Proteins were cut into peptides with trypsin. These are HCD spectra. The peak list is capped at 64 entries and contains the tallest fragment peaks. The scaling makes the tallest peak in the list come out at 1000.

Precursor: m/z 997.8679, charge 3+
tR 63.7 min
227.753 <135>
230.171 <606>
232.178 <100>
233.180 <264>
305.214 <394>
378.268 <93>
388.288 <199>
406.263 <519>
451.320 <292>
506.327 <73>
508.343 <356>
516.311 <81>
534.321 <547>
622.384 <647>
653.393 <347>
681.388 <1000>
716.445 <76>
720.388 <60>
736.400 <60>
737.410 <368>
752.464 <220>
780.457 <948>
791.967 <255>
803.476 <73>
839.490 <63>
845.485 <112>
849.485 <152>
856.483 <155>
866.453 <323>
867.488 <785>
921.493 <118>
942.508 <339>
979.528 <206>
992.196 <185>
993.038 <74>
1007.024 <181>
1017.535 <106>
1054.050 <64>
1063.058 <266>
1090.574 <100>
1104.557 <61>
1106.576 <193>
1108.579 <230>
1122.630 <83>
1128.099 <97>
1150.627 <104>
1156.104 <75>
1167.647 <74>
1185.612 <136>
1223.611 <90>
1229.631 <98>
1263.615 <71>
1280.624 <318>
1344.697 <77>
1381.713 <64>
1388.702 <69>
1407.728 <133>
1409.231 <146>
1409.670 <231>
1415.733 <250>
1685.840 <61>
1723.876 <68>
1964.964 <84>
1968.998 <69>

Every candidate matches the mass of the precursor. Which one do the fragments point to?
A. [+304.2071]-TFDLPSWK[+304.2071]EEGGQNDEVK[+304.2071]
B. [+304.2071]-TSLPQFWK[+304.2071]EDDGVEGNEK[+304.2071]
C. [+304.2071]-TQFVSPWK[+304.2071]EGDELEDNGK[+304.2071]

The answer is C. Count the b and y ions that match: 3 for A, 4 for B and 27 for C.

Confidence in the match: 0.99
Labelled peaks:
* 305.21 = whole tag
* 378.27 = a1
* 406.26 = b1
* 451.32 = y1
* 506.33 = a2
* 508.34 = y2
* 516.31 = b2-H2O
* 534.32 = b2
* 622.38 = y3
* 653.39 = a3
* 681.39 = b3
* 716.45 = internal PWK[+304.2071]
* 720.39 = y4-NH3
* 737.41 = y4
* 752.46 = a4
* 780.46 = b4
* 791.97 = b8^2
* 803.48 = internal SPWK[+304.2071]
* 839.49 = a5
* 845.49 = internal PWK[+304.2071]E
* 849.49 = b5-H2O
* 856.48 = b9^2
* 866.45 = y5
* 867.49 = b5
* 921.49 = y11^2
* 942.51 = b11^2
* 979.53 = y6
* 992.20 = prec-NH3^3
* 1007.02 = b12^2
* 1017.54 = internal PWK[+304.2071]EGD
* 1054.05 = y13-H2O^2
* 1063.06 = y13^2
* 1090.57 = y7-H2O
* 1106.58 = y14^2
* 1108.58 = y7
* 1122.63 = a7
* 1128.10 = b14^2
* 1150.63 = b7
* 1156.10 = y15^2
* 1185.61 = b15^2
* 1223.61 = y8
* 1229.63 = y16^2
* 1263.62 = y9-NH3
* 1280.62 = y9
* 1409.67 = y10